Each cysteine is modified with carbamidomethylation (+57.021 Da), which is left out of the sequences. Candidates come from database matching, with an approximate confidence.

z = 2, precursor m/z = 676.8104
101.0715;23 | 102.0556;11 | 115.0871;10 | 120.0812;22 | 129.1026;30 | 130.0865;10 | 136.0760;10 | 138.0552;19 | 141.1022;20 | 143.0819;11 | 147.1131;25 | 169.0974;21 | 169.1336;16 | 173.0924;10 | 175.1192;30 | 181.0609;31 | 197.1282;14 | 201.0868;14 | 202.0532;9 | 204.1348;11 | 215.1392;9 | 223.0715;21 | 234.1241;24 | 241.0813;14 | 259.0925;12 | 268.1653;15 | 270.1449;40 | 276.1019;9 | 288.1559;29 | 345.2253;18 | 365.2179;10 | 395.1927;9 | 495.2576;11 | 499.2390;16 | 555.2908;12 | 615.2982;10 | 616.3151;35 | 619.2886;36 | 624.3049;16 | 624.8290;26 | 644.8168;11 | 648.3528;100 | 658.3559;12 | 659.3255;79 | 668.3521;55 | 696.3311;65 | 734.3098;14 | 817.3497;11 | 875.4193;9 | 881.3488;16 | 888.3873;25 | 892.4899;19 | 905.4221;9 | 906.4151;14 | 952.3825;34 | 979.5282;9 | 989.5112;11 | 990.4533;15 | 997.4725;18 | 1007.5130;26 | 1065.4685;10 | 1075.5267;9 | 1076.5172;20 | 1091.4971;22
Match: SSLLAM[Oxidation]DPEAM[Oxidation]R
Probability: 0.90
Mods: oxidation on M6 and oxidation on M11 | Molecular formula: C54H93N15O21S2 | Monoisotopic mass: 1351.6112 Da | Explained intensity: 21% | Backbone bonds with an ion: 6 of 11 | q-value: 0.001 | Measured neutral mass: 1351.606 Da | Order not fixed by the main ion series: S1-L3, P8-M11
Fragment matches: Imm-E at 102.0556, y1 at 175.1192, b3-H2O at 270.1449, b3 at 288.1559, y5-CH4SO at 555.2908, y5 at 619.2886, prec-CH4SO++ at 644.8168, y6 at 734.3098, y7-CH4SO at 817.3497, y7 at 881.3488, y8-CH4SO at 888.3873, y8 at 952.3825, y9 at 1065.4685

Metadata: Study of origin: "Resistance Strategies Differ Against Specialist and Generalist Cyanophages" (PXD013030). Conditions of this sample: organism: Synechococcus; treatment: cyanophage infection. The protease here was trypsin. Peptides were fragmented with HCD and the spectra were recorded on Q Exactive.